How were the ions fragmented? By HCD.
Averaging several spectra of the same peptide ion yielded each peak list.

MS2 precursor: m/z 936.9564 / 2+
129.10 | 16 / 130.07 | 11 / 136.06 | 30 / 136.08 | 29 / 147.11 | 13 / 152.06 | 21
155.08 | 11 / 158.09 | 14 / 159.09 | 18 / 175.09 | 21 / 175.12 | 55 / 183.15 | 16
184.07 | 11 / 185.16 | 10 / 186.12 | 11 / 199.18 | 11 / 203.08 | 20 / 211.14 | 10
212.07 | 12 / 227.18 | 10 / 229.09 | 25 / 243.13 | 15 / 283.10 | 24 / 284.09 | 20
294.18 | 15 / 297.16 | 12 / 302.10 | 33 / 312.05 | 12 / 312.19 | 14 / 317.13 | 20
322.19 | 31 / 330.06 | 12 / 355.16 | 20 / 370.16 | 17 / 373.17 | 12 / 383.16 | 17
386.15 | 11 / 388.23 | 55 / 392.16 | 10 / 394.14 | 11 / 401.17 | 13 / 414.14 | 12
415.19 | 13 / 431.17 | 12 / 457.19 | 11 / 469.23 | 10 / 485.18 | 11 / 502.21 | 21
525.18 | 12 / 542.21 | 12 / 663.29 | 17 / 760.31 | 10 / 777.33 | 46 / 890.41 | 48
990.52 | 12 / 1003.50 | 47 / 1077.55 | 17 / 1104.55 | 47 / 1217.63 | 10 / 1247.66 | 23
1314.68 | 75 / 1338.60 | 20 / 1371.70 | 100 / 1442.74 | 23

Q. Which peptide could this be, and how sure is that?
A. MANNAGPLTLLNC(cam)DNVR
Match probability: 99%

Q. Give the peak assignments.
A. 175.12 = y1+, 388.23 = y3+, 663.29 = y5+, 777.33 = y6+, 890.41 = y7+, 1003.50 = y8+, 1104.55 = y9+, 1217.63 = y10+, 1314.68 = y11+, 1371.70 = y12+, 1442.74 = y13+, 203.08 = b2+, 317.13 = b3+, 431.17 = b4+, 502.21 = b5+, 158.09 = y1-NH3+, 760.31 = y6-NH3+, 414.14 = b4-NH3+, 485.18 = b5-NH3+, 542.21 = b6-NH3+, 175.09 = a2+, 155.08 = int. GP, 183.15 = int. PL-CO, 199.18 = int. LL-CO, 211.14 = int. PL, 227.18 = int. LL, 229.09 = int. NN, 294.18 = int. PLT-H2O, 312.19 = int. PLT

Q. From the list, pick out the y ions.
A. y1, y3, y5, y6, y7, y8, y9, y10, y11, y12 and y13.

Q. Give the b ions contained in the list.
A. b2, b3, b4 and b5.

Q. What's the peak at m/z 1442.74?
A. The peak at m/z 1442.74 is assigned to y13+, which represents the last 13 residues (AGPLTLLNCDNVR), charge 1+.